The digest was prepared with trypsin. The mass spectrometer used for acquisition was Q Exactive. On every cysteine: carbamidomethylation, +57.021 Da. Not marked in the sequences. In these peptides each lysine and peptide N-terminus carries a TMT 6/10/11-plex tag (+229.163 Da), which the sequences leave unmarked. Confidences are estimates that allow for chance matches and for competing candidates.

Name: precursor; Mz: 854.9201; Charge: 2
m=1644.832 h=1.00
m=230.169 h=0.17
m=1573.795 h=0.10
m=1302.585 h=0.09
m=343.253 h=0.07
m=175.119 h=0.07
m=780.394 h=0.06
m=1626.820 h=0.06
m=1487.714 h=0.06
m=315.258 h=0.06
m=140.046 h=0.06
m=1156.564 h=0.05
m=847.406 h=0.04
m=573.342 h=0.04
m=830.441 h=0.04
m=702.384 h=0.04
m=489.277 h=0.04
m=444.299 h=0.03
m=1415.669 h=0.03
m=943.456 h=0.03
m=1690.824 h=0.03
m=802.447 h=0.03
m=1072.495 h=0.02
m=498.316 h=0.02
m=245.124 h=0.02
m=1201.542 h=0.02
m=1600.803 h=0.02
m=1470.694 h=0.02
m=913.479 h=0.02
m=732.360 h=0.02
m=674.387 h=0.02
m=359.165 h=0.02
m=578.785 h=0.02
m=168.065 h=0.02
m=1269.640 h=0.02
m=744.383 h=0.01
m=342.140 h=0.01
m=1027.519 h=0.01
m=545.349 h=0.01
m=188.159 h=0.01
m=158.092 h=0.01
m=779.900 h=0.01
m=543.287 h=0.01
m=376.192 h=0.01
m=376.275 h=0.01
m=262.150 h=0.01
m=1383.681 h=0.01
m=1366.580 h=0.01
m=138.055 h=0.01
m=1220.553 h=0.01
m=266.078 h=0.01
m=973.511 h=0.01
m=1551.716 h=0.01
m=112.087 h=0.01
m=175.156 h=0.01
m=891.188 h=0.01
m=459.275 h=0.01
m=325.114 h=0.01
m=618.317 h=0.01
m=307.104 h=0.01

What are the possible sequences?
LTEEQM[+15.9949]NELNSR (0.99)

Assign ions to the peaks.
- y_1 +R, 175.119
- y_2 +S, 262.150
- y_3 +N, 376.192
- y_4 +L, 489.277
- y_5 +E, 618.317
- y_6 +N, 732.360
- y_11, 1366.580
- b_1 +L, 343.253
- b_2 +T, 444.299
- b_3 +E, 573.342
- b_4 +E, 702.384
- b_5 +Q, 830.441
- b_8 +M[+15.9949]NE, 1220.553
- y_1-NH3, 158.092
- y_2-NH3, 245.124
- y_3-NH3, 359.165
- y_8-CH4SO, 943.456
- y_9-CH4SO, 1072.495
- y_10-CH4SO, 1201.542
- y_11-CH4SO, 1302.585
- b_6-CH4SO, 913.479
- b_7-CH4SO, 1027.519
- b_8-CH4SO, 1156.564
- b_9-CH4SO, 1269.640
- b_10-CH4SO, 1383.681
- a_1, 315.258
- a_3, 545.349
- a_4, 674.387
- a_5, 802.447
- immonium R-NH3, 112.087
- intact tag, 230.169

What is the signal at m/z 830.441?
The peak at m/z 830.441 belongs to b_5, i.e. the first 5 residues (LTEEQ), charge 1+.

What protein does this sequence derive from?
Metalloendopeptidase (NEMVEDRAFT_v1g196089, A7REP8), residues 37 to 48.

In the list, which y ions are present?
y1, y2, y3, y4, y5, y6 and y11.

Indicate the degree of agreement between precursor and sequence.
Error -2.6 ppm vs. calculated m/z 854.9223.